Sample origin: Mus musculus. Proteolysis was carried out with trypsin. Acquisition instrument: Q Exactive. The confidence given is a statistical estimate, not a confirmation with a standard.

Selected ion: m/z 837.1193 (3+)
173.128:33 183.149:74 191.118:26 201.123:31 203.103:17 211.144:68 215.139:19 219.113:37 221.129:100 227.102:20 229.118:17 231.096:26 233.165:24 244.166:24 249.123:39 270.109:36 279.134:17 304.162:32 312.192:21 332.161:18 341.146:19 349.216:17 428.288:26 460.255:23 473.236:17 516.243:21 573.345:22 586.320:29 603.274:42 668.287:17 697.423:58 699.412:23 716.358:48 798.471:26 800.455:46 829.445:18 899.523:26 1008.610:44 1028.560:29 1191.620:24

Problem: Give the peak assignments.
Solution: 233.17 [a2] | 244.17 [y2] | 460.26 [b4] | 473.24 [y4] | 573.35 [b5] | 586.32 [y5] | 699.41 [y6] | 800.46 [y7] | 899.52 [y8] | 1028.56 [y9] | 1191.62 [y10]

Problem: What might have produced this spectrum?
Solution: LFQALIDIQEFYEVTLLDNPK
Probability: 90%
Other possibilities: -

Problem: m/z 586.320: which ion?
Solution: The annotation at m/z 586.320 is y5, which stands for the last 5 residues (LDNPK), charge 1+.

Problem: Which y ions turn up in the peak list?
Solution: y2, y4, y5, y6, y7, y8, y9 and y10.

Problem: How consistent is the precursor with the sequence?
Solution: The computed m/z is 837.1123; the error is therefore +8.3 ppm.